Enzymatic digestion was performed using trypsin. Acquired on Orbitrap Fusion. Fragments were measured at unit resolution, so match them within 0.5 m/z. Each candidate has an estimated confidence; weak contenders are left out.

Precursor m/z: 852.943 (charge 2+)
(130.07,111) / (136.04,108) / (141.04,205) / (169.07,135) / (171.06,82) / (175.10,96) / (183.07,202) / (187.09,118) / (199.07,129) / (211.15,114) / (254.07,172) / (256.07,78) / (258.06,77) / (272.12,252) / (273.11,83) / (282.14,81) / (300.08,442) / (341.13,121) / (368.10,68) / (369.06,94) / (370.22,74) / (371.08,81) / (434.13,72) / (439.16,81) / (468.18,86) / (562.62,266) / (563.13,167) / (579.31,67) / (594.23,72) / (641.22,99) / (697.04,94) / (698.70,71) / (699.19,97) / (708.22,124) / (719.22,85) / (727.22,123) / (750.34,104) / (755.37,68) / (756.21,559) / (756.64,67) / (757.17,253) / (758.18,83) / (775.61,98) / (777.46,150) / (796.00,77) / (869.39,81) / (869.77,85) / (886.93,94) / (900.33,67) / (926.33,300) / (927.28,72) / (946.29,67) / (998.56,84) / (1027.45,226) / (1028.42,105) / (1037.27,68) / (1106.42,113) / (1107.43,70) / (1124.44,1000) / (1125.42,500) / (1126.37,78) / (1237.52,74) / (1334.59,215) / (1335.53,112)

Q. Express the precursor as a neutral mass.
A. Take the m/z, subtract 1.00728, multiply what remains by 2, and you get 1703.871 Da.

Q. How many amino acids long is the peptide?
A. A total of 16 residues.

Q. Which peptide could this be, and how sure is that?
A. LWAPLPTGIGSC[Carbamidomethyl]SFAK
Match confidence: secure, 99%

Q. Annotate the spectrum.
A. {"y1-17": 130.07, "a2": 272.12, "b2-18": 282.14, "b2": 300.08, "b3": 371.08, "y4-18": 434.13, "b4": 468.18, "y11^2+": 562.62, "y5-18": 594.23, "y6": 699.19, "y7": 756.21, "y8": 869.39, "y9": 926.33, "y9 M+1": 927.28, "y10": 1027.45, "y10 M+1": 1028.42, "y11-18": 1106.42, "y11": 1124.44, "y11 M+1": 1125.42, "y12": 1237.52, "y13": 1334.59, "y13 M+1": 1335.53}

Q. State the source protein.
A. 3-dehydroquinate synthase (Tery_2977, Q110D9), residues 393 to 408.

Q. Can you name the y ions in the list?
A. y6, y7, y8, y9, y10, y11, y12 and y13.

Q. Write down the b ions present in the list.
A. b2, b3 and b4.